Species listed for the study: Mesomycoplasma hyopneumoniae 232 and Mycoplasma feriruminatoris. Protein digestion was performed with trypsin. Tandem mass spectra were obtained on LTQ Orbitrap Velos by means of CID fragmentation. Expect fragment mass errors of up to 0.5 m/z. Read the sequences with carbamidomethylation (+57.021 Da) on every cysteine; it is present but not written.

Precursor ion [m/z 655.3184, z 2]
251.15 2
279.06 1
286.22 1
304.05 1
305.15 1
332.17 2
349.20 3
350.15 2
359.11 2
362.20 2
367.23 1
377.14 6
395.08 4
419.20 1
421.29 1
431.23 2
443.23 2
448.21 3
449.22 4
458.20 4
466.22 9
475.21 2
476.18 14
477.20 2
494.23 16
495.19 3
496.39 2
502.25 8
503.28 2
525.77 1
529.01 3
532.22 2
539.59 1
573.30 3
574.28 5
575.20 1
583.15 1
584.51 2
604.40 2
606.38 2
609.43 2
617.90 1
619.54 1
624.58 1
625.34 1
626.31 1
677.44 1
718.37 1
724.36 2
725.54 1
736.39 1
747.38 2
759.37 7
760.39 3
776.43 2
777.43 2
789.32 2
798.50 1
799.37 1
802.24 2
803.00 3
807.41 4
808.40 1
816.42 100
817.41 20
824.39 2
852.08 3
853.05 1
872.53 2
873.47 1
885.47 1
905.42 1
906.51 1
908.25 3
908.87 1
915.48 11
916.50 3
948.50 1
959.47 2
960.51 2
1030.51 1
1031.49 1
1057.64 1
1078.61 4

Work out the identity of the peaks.
362.20: y3, 377.14: b4-H2O, 395.08: b4, 466.22: a5, 476.18: b5-H2O, 477.20: b5-H2O isotope, 494.23: b5, 495.19: b5 isotope, 573.30: b6-H2O, 807.41: a8, 816.42: y7, 817.41: y7 isotope, 915.48: y8, 916.50: y8 isotope, 1078.61: y9

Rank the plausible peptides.
SGSYVPDEITNK [confident, 99%]